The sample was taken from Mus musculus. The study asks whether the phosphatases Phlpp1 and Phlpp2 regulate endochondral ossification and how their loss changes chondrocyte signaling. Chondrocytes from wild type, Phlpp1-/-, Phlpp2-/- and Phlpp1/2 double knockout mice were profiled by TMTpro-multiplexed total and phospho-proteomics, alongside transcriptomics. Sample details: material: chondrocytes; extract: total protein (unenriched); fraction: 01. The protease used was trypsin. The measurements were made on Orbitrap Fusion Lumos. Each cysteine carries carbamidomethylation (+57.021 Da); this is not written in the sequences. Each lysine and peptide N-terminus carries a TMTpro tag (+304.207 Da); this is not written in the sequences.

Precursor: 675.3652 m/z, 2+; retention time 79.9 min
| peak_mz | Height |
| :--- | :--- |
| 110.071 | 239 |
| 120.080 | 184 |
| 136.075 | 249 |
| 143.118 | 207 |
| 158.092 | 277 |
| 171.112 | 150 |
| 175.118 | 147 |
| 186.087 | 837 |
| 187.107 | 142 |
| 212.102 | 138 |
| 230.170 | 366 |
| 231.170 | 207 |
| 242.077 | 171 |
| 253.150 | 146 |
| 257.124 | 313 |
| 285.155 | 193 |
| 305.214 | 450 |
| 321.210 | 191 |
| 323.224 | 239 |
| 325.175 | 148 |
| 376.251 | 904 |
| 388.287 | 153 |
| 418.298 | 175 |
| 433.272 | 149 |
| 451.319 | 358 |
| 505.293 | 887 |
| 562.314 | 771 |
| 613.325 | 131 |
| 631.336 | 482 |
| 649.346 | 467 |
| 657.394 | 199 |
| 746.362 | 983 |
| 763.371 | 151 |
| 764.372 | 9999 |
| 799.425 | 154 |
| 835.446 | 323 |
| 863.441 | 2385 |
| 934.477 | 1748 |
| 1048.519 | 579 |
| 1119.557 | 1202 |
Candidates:
  AEGSDVANAVL (0.99)
Mods: only the fixed ones
Formula: C51[13C]7H97N13[15N]2O21
Precursor error: -0.0 ppm
Bond coverage: 9 of 10
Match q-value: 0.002
From protein: Pyruvate kinase PKM (Pkm, P52480)
Protein's organism: Mus musculus
Residues the ladder does not order: V10-L11
Peak annotations:
143.118  internal VA-CO
158.092  internal AN-CO
171.112  internal VA
186.087  internal AN
231.170  y2+
257.124  internal ANA
285.155  internal VAN
305.214  cleaved tag
376.251  b1+
505.293  b2+
562.314  b3+
631.336  b4-H2O+
649.346  b4+
746.362  b5-H2O+
764.372  b5+
835.446  a6+
863.441  b6+
934.477  b7+
1048.519  b8+
1119.557  b9+